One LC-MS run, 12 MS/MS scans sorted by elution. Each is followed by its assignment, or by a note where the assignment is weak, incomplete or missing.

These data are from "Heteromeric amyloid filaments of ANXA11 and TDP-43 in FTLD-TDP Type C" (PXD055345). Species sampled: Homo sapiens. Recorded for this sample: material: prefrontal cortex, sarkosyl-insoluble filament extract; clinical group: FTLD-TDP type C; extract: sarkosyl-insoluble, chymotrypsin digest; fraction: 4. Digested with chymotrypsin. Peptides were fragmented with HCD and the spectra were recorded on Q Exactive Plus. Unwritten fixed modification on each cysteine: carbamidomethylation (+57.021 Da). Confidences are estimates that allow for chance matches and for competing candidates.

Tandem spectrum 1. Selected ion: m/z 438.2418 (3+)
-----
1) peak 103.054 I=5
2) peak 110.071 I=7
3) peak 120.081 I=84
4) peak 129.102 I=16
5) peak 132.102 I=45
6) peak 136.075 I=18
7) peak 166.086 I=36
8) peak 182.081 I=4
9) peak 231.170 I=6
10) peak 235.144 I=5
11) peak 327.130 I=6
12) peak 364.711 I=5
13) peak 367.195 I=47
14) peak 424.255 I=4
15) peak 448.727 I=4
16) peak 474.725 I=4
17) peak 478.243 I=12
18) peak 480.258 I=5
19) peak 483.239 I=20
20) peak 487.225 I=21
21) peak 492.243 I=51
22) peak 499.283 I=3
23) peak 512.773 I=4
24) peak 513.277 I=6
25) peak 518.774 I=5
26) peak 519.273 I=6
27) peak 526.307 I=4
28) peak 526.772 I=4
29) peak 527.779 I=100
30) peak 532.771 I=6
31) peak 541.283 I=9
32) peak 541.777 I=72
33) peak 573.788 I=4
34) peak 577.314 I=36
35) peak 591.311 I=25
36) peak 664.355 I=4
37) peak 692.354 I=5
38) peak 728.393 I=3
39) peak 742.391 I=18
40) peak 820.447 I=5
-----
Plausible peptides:
#1 ARRHPDYSVVL - firm
Modifications: none
Monoisotopic mass: 1311.7048 Da
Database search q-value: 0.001
Species: Homo sapiens
Ion assignments:
ion	m/z
y1	132.102
y2	231.170
b6²⁺	367.195
b7²⁺	448.727
b8²⁺	492.243
b9²⁺	541.777
b10²⁺	591.311
b8-H2O²⁺	483.239
b9-H2O²⁺	532.771
Imm-H	110.071
Imm-Y	136.075

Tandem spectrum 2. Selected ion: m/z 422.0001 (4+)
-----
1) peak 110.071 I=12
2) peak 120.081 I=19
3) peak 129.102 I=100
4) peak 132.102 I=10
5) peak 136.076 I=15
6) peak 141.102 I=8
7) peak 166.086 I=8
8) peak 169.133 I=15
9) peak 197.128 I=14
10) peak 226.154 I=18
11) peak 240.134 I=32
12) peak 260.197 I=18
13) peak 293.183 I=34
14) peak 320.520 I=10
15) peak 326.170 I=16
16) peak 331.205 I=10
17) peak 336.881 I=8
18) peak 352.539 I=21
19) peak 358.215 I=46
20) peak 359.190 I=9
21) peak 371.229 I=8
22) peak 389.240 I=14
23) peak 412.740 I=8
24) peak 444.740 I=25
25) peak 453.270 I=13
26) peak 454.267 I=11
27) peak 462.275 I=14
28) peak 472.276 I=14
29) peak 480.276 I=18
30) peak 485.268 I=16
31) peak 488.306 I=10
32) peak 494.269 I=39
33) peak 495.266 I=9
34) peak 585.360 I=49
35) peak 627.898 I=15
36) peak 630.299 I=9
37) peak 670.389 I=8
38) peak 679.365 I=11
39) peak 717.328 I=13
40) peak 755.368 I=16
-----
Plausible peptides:
#1 KRM[+15.9949]NVDKVIPVEKL - firm
Modifications: oxidation on M3
Monoisotopic mass: 1683.9706 Da
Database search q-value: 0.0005
Species: Homo sapiens
Ion assignments:
ion	m/z
y1	132.102
y2	260.197
y3	389.240
y4	488.306
y5	585.360
y5²⁺	293.183
b7²⁺	444.740
b8²⁺	494.269
y3-H2O	371.229
b8-H2O²⁺	485.268
PVE internal	326.170
PVEK internal	454.267

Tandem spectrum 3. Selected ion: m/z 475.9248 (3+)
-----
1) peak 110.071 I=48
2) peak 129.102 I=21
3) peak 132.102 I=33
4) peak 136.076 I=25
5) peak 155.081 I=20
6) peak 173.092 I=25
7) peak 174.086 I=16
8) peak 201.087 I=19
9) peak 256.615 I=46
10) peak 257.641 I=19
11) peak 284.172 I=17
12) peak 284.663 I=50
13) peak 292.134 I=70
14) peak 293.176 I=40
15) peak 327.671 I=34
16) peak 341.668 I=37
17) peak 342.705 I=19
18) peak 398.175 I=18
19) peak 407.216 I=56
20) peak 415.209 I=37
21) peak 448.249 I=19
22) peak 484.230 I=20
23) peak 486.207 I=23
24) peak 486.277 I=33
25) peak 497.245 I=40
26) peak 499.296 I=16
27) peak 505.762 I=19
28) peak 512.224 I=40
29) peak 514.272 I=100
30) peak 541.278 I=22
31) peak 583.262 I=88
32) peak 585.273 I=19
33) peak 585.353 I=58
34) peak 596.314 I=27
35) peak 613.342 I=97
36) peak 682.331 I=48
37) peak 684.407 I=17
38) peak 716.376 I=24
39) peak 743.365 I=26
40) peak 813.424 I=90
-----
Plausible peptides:
#1 NSGRVVPGYGHAVL - good
Modifications: none
Monoisotopic mass: 1424.7524 Da
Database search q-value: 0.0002
Species: Homo sapiens
Ion assignments:
ion	m/z
y1	132.102
y7	716.376
y8	813.424
y8²⁺	407.216
b4	415.209
b5	514.272
b5²⁺	257.641
b6	613.342
b4-NH3	398.175
b5-NH3	497.245
b6-NH3	596.314
a2	174.086
a5	486.277
PG internal	155.081
PGYGH internal	512.224
PGYGHA internal	583.262
Imm-H	110.071
Imm-Y	136.076

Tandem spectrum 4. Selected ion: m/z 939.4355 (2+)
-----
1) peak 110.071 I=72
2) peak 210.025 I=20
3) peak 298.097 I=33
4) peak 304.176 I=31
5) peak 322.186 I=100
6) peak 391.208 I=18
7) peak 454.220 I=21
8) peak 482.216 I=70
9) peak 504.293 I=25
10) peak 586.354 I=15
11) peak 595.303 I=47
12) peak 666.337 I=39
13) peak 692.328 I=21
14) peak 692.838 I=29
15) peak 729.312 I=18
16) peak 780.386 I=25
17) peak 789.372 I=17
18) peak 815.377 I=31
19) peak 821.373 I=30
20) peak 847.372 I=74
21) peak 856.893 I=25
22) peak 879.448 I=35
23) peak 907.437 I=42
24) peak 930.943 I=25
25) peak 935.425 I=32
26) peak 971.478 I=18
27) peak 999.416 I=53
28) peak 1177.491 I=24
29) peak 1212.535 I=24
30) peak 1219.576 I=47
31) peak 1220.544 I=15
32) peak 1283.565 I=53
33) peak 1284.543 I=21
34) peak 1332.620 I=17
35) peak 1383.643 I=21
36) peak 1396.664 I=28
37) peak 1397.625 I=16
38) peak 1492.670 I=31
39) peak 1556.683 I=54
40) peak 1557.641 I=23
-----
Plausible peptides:
#1 ALHCIANVGSREM[+15.9949]GEAF - firm
Modifications: oxidation on M13
Monoisotopic mass: 1876.8560 Da
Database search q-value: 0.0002
Species: Homo sapiens
Ion assignments:
ion	m/z
y9	999.416
y11	1212.535
y12	1283.565
y14	1556.683
y15²⁺	847.372
b3	322.186
b4	482.216
b5	595.303
b6	666.337
b7	780.386
b8	879.448
b15²⁺	821.373
b16²⁺	856.893
y9-CH4SO	935.425
y15-CH4SO²⁺	815.377
b3-H2O	304.176
a4	454.220
parent-CH4SO²⁺	907.437
HC internal	298.097
Imm-H	110.071

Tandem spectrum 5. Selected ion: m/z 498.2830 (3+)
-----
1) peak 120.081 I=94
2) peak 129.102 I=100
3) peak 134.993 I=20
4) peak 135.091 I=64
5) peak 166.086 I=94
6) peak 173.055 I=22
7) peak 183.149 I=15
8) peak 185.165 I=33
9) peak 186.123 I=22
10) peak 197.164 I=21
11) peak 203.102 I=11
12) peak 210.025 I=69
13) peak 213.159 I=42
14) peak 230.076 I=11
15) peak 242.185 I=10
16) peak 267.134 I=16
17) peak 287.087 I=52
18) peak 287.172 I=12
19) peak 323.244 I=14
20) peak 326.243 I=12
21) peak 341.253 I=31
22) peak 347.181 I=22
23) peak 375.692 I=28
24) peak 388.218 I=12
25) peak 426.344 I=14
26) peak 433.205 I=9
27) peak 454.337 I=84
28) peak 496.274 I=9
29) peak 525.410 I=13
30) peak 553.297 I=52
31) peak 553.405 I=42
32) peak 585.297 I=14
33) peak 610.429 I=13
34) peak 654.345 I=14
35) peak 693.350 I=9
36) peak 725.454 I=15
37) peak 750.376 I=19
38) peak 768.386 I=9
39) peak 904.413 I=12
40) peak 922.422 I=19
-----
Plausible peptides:
#1 KLVLVGDGGTGKTTF - firm
Modifications: none
Monoisotopic mass: 1491.8297 Da
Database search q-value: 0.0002
Species: Homo sapiens
Ion assignments:
ion	m/z
y1	166.086
y2	267.134
y4	496.274
y5	553.297
y6	654.345
y8	768.386
b2	242.185
b3	341.253
b4	454.337
b5	553.405
b6	610.429
b7	725.454
y7-H2O	693.350
y7-H2O²⁺	347.181
y8-H2O	750.376
y8-H2O²⁺	375.692
y9-H2O²⁺	433.205
y10-H2O	922.422
b3-H2O	323.244
a4	426.344
a5	525.410
GD internal	173.055
LV-CO internal	185.165
GK internal	186.123
TT internal	203.102
LV internal	213.159
GDG internal	230.076
TGK internal	287.172
LVL internal	326.243
TGKT internal	388.218
Imm-F	120.081

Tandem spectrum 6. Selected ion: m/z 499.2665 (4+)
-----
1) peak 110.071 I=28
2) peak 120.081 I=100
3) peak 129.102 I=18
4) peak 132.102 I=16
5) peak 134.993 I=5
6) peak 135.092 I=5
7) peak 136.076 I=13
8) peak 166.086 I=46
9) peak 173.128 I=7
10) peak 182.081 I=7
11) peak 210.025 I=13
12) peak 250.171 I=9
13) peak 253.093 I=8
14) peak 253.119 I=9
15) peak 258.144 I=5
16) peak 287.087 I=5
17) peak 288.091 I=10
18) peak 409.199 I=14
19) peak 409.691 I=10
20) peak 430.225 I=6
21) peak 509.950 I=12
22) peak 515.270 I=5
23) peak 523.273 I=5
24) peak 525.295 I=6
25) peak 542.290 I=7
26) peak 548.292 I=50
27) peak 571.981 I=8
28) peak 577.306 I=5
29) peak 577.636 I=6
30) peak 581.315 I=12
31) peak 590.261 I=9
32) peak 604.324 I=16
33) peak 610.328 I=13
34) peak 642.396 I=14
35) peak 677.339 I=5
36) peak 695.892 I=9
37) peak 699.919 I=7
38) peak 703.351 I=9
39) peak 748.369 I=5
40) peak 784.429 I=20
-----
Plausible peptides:
#1 VARSIAADHKDLIHDVSF - good
Modifications: none
Monoisotopic mass: 1993.0381 Da
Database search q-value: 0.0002
Species: Homo sapiens
Ion assignments:
ion	m/z
y1	166.086
y2	253.119
b8	784.429
b10²⁺	525.295
b13²⁺	695.892
b14³⁺	509.950
b15³⁺	548.292
b16³⁺	581.315
b17³⁺	610.328
DH internal	253.093
Imm-H	110.071
Imm-F	120.081

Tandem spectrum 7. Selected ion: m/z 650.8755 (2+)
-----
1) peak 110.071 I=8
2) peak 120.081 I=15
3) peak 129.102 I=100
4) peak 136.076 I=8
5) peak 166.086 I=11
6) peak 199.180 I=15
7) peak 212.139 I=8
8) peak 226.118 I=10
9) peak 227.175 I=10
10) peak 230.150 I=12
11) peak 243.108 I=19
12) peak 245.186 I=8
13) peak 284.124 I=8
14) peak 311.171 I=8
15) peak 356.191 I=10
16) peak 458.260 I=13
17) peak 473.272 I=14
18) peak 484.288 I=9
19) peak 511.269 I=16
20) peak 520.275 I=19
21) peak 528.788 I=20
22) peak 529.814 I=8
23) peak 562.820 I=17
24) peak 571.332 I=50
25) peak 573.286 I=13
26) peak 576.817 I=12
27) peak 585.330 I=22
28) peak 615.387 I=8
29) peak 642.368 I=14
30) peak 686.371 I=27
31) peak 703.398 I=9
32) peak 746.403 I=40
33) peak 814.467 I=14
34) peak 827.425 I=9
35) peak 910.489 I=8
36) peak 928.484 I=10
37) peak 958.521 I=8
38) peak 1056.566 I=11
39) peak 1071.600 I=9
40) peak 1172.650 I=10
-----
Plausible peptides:
#1 KTIDDLKNQIL - firm
Modifications: none
Monoisotopic mass: 1299.7398 Da
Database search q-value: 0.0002
Species: Homo sapiens
Ion assignments:
ion	m/z
y2	245.186
y5	615.387
y8	958.521
y9	1071.600
y10	1172.650
b2	230.150
b4	458.260
b5	573.286
b6	686.371
b7	814.467
b9	1056.566
b9²⁺	528.788
b10²⁺	585.330
y2-H2O	227.175
b2-H2O	212.139
b9-NH3²⁺	520.275
b10-NH3²⁺	576.817
parent-NH3²⁺	642.368
NQI internal	356.191
LKNQ internal	484.288

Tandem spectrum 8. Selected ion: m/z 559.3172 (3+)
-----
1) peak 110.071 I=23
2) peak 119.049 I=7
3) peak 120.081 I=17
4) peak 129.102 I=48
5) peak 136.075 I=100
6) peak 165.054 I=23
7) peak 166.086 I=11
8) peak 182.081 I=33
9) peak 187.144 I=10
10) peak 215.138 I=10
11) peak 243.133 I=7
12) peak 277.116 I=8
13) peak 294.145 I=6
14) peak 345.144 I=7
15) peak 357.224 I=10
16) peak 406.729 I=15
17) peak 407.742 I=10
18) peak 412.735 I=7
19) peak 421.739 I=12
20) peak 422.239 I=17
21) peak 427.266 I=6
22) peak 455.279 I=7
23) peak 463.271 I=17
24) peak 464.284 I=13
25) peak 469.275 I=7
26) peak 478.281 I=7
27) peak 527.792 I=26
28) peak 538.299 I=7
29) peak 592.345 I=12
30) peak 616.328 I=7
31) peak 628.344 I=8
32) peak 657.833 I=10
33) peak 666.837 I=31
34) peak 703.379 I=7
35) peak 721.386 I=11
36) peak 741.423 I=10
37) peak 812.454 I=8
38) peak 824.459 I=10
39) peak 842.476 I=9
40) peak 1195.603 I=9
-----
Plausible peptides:
#1 VKRDELTLEGIKQF - firm
Modifications: none
Monoisotopic mass: 1674.9305 Da
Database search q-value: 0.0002
Species: Homo sapiens
Ion assignments:
ion	m/z
y1	166.086
y2	294.145
y3	422.239
y5	592.345
y6	721.386
b5	628.344
b6	741.423
b7	842.476
b7²⁺	421.739
b8²⁺	478.281
y2-NH3	277.116
y6-H2O	703.379
b7-H2O	824.459
b7-H2O²⁺	412.735
b8-H2O²⁺	469.275
GIKQ internal	427.266
Imm-F	120.081

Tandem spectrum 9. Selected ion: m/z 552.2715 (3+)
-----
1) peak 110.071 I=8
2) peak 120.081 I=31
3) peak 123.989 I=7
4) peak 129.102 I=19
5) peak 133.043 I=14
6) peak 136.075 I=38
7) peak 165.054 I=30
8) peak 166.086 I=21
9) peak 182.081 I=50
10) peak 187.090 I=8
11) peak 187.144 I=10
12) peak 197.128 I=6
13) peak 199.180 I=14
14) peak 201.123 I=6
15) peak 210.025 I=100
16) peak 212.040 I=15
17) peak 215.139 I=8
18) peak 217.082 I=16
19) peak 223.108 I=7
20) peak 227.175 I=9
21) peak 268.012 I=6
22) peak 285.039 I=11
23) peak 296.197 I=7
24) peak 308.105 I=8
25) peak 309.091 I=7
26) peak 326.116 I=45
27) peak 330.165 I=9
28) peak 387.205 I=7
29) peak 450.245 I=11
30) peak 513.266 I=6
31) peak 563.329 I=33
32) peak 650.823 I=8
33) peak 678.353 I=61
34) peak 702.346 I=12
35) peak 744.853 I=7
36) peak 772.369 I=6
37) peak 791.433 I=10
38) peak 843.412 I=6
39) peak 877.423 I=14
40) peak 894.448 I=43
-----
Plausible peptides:
#1 TDLPSRMATQASTLY - tentative
Ion assignments:
ion	m/z
y1	182.081
b2	217.082
b3	330.165
Imm-Y	136.075

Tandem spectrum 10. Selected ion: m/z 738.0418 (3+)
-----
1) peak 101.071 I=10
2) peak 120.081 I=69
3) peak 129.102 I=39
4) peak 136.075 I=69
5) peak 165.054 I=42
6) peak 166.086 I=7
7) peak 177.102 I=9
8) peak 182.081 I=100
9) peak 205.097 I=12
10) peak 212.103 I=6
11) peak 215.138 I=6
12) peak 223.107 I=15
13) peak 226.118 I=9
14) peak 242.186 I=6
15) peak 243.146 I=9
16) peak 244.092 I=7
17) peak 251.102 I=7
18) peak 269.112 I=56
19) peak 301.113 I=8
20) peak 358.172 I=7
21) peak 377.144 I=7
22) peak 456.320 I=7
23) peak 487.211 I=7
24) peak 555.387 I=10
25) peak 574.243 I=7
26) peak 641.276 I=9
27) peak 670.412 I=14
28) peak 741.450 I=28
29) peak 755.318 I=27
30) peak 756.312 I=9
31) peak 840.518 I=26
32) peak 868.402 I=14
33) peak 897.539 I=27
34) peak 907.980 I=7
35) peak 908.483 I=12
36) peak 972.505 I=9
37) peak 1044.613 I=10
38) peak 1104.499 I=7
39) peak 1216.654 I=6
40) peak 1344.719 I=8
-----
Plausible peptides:
#1 KLTIVDAVGFGDQINKDESY - firm
Modifications: none
Monoisotopic mass: 2211.1059 Da
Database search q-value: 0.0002
Species: Homo sapiens
Ion assignments:
ion	m/z
y1	182.081
y2	269.112
y5	641.276
y6	755.318
y7	868.402
b2	242.186
b4	456.320
b5	555.387
b6	670.412
b7	741.450
b8	840.518
b9	897.539
b10	1044.613
b12	1216.654
b13	1344.719
b17²⁺	907.980
b18²⁺	972.505
y2-H2O	251.102
GF-CO internal	177.102
GF internal	205.097
LT internal	215.138
NK internal	243.146
DQ internal	244.092
GDQ internal	301.113
NKD internal	358.172
GFGD internal	377.144
NKDE internal	487.211
Imm-Q	101.071
Imm-F	120.081
Imm-Y	136.075
b17²⁺ iso1	908.483

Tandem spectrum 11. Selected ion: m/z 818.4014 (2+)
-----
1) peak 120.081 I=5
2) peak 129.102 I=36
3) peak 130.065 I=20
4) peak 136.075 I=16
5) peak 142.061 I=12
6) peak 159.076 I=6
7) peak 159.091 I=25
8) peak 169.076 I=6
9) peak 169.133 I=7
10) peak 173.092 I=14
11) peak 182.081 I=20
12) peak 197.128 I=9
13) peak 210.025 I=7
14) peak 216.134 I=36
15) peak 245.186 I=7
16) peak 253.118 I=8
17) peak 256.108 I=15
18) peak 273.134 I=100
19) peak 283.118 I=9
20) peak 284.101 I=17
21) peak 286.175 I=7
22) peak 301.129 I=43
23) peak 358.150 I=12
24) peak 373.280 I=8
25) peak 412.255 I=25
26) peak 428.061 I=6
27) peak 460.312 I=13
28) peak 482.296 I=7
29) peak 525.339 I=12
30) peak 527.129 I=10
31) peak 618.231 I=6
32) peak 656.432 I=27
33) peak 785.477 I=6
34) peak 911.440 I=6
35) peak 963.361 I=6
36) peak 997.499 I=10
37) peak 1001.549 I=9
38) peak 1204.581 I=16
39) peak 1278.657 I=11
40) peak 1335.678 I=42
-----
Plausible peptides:
#1 NWGGGYTDEPVSKIL - firm
Modifications: none
Monoisotopic mass: 1634.7940 Da
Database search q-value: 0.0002
Ion assignments:
ion	m/z
y2	245.186
y3	373.280
y4	460.312
y6	656.432
y7	785.477
y9	1001.549
y12	1278.657
y13	1335.678
b2	301.129
b3	358.150
b2-H2O	283.118
b2-NH3	284.101
b6-NH3	618.231
a2	273.134
PV-CO internal	169.133
PV internal	197.128
SK internal	216.134
PVSK internal	412.255
PVSKI internal	525.339
Imm-Y	136.075
Imm-W	159.091

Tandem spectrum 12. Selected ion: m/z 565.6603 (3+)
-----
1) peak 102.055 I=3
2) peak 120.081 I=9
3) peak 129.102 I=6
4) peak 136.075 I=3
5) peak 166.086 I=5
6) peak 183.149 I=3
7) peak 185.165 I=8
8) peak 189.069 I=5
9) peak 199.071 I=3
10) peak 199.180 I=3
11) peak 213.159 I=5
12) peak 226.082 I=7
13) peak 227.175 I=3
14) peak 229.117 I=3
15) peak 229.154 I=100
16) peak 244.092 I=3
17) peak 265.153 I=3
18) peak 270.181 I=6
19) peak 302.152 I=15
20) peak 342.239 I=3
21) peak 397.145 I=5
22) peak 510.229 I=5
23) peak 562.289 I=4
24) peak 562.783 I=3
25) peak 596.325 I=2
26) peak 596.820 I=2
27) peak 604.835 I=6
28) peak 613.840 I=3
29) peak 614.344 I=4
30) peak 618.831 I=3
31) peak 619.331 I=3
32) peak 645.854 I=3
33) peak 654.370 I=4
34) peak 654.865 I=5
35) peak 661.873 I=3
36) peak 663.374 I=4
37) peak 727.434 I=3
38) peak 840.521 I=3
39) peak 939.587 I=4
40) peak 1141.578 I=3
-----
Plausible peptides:
#1 ENGNLKEKDILVLPL - good
Modifications: none
Monoisotopic mass: 1693.9614 Da
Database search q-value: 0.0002
Species: Homo sapiens
Ion assignments:
ion	m/z
y2	229.154
y3	342.239
b2	244.092
b10	1141.578
b2-H2O	226.082
b4-H2O	397.145
b5-H2O	510.229
b10-H2O²⁺	562.289
b10-NH3²⁺	562.783
b11-H2O²⁺	618.831
b11-NH3²⁺	619.331
a1	102.055
LV-CO internal	185.165
IL-CO internal	199.180
LV internal	213.159
IL internal	227.175
DI internal	229.117